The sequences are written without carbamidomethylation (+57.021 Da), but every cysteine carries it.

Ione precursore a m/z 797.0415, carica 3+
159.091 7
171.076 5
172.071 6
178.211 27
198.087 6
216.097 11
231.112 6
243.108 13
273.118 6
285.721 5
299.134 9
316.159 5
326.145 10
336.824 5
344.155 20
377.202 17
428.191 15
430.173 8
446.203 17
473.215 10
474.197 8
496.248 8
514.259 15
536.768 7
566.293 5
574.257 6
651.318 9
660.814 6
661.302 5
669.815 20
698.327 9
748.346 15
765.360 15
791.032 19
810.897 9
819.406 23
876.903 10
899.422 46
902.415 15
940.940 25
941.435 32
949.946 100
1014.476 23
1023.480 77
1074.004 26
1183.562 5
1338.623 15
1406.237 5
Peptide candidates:
1) AGNTFTCSVLHEGLHNHHTEK: very high
Modifications: only the fixed ones
Elemental formula: C101H153N33O33S
Mass error: -0.1 ppm
Intensity explained: 80%
Cleavages seen: 12 of 20
Neutral mass: 2388.103 Da
Termini: one end was not made by the enzyme
Stretches of unproven order: A1-N3, S8-L10, H11-E12, G13-L14, T19-K21
Matched peaks: 172.07 = int GN, 198.09 = int NT-H2O, 216.10 = int NT, 243.11 = b3, 273.12 = int GNT, 316.16 = a4, 326.15 = b4-H2O, 344.16 = b4, 377.20 = y3, 473.22 = b5-H2O, 474.20 = b5-NH3, 496.25 = y4-H2O, 514.26 = y4, 536.77 = y9^2, 574.26 = b6-H2O, 651.32 = y5, 660.81 = y11-H2O^2, 661.30 = y11-NH3^2, 669.82 = y11^2, 765.36 = y6, 791.03 = precursor-H2O^3, 810.90 = y14-NH3^2, 819.41 = y14^2, 899.42 = y15^2, 902.42 = y7, 940.94 = y16-H2O^2, 941.44 = y16-NH3^2, 949.95 = y16^2, 1014.48 = y17-H2O^2, 1023.48 = y17^2, 1074.00 = y18^2, 1183.56 = y10-H2O, 1338.62 = y11

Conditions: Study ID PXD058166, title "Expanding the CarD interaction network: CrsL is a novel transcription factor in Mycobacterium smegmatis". Organism(s): Mycolicibacterium smegmatis. Conditions of this sample: material: cells; genotype: ApeB-FLAG; treatment: anhydrotetracycline induction; dose: 10 ng/mL anhydrotetracycline; time: stationary phase (24 h); medium: Middlebrook 7H9 with 0.2% glycerol and 0.05% Tween 80; extract: anti-FLAG immunoprecipitation eluate. The digest was prepared with trypsin. MS2 spectra: HCD, acquired on Orbitrap Fusion Lumos.